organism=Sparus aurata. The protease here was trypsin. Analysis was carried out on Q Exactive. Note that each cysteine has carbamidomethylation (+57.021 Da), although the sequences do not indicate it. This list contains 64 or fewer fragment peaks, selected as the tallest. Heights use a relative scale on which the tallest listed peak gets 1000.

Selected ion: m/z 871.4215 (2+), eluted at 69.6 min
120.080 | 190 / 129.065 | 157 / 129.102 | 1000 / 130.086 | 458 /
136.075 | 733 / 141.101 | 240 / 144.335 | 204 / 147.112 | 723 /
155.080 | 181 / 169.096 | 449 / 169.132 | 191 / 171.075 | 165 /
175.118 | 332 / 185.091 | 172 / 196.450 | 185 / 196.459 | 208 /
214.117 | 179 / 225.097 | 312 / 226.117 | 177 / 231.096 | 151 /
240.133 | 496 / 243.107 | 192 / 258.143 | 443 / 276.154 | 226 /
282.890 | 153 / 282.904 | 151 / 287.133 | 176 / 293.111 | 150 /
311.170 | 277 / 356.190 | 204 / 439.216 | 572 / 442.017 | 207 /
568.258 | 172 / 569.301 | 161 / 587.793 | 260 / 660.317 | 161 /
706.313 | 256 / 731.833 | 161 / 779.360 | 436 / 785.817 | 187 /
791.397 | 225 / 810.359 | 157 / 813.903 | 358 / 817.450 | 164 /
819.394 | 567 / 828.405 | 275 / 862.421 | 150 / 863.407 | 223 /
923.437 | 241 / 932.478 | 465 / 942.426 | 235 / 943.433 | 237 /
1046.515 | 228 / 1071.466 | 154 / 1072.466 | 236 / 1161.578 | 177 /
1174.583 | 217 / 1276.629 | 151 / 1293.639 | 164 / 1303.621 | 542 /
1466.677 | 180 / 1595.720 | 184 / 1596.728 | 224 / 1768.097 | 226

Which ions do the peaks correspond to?
y(1) +K 147.11
y(2) +E 276.15
y(3) +Y 439.22
y(4) +E 568.26
y(6) +NQ 810.36
y(7) +L 923.44
y(13)^2 813.90
b(6) 706.31
b(7) +I 819.39
b(8) +L 932.48
b(9) +N 1046.52
b(10) +Q 1174.58
b(10)^2 587.79
b(11) +E 1303.62
b(12) +Y 1466.68
b(13) +E 1595.72
y(1)-H2O 129.10
y(1)-NH3 130.09
y(2)-H2O 258.14
a(7) 791.40
p-H2O^2 862.42
internal-NQ 243.11
internal-EY 293.11
internal-LNQ 356.19
imm(Y) 136.08
b(13)+i 1596.73

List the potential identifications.
DRAEAYILNQEYEK
Assignment confidence: 98%
Other candidates: none

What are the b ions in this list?
b6, b7, b8, b9, b10, b11, b12 and b13.